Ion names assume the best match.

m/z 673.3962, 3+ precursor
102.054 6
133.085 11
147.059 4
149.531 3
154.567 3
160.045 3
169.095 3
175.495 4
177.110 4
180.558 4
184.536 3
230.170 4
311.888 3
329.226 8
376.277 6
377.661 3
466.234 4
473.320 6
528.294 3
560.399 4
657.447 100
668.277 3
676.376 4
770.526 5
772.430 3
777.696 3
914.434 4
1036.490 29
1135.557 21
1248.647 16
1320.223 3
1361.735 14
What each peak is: {"y1+": 376.277, "y3+": 560.399, "y4+": 657.447, "y4++": 329.226, "y5+": 770.526, "b4+": 676.376, "b7+": 1036.490, "b8+": 1135.557, "b9+": 1248.647, "b10+": 1361.735, "internal PA": 169.095, "imm E": 102.054, "tag ion": 230.170}
Rank 1: (tmt)-FGLEGC(pam)EVLIPALK(tmt) [99%]
PTMs: a TMT 6/10/11-plex tag on the N-terminus, propionamide on C6 and a TMT 6/10/11-plex tag on K14 | Molecular formula: C88[13C]8H158N18[15N]2O24S | Calculated mass: 2017.1688 Da | Precursor error: -1.0 ppm | Matched intensity: 75% | Cleavages seen: 7 of 13 | Residues the ladder does not order: F1-E4, G5-E7, A12-L13

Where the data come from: Taxon: Mus musculus. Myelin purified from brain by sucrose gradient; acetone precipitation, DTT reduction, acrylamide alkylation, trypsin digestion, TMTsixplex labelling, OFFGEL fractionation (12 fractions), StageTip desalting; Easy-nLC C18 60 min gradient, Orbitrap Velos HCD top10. Sample details: material: brain myelin; mixed conditions: wild type and FA2H knockout at 6, 13 and 17 months. Enzyme used for proteolysis: trypsin. Mass spectrometer: LTQ Orbitrap Velos. Fragment m/z values are singly charged equivalents where a charge could be assigned, and as recorded otherwise.